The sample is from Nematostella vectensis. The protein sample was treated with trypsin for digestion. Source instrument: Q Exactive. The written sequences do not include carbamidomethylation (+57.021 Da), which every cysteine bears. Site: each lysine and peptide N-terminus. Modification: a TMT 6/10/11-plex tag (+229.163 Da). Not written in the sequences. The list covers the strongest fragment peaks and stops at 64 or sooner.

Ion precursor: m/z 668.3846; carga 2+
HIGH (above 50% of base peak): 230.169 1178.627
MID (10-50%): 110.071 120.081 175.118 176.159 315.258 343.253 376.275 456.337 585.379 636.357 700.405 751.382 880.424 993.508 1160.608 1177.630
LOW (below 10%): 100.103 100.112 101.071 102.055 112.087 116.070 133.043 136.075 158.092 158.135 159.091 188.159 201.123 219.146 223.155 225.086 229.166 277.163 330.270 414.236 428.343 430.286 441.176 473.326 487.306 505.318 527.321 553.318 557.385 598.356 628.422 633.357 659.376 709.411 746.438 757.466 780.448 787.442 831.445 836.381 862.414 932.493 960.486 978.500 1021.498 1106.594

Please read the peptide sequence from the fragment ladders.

Taking the precursor at m/z 668.3846 with its charge of 2+, we get a neutral mass of 1334.755 Da.

y series from the C-terminal end, starting value H2O + H+ (19.018):
y1 376.275: +357.257 = K(+229.16)
y2 505.318: +129.043 = E
y3 636.357: +131.039 = M
y4 751.382: +115.025 = D
y5 880.424: +129.042 = E
y6 993.508: +113.084 = L/I
From: last y ion; to: whole peptide (MH+); difference: 342.25 = L/I with the terminal +229.16

Starting from a proton (1.007), the b series reads from the N-terminus:
b1 343.253: +342.246 = L/I with the terminal +229.16
b2 456.337: +113.084 = L/I
b3 585.379: +129.042 = E
b4 700.405: +115.026 = D
b5 831.445: +131.040 = M
b6 960.486: +129.041 = E
From the final b ion to the full peptide (MH+, water subtracted): 357.27 = K(+229.16)

Match = ILEDMEK, mass (calc.) = 1334.752 Da. The steps do not tell L from I, so the letters chosen there are not shown by the ladders.

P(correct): 99%
Identified fragments: 230.169 -> tag ion, 343.253 -> b1, 700.405 -> b4, 636.357 -> y3, 376.275 -> y1, 993.508 -> y6, 315.258 -> a1, 456.337 -> b2, 751.382 -> y4, 880.424 -> y5, 585.379 -> b3, 960.486 -> b6, 505.318 -> y2, 831.445 -> b5, 659.376 -> precursor-H2O^2, 102.055 -> immonium E, 932.493 -> a6, 862.414 -> y5-H2O, 487.306 -> y2-H2O, 557.385 -> a3, 428.343 -> a2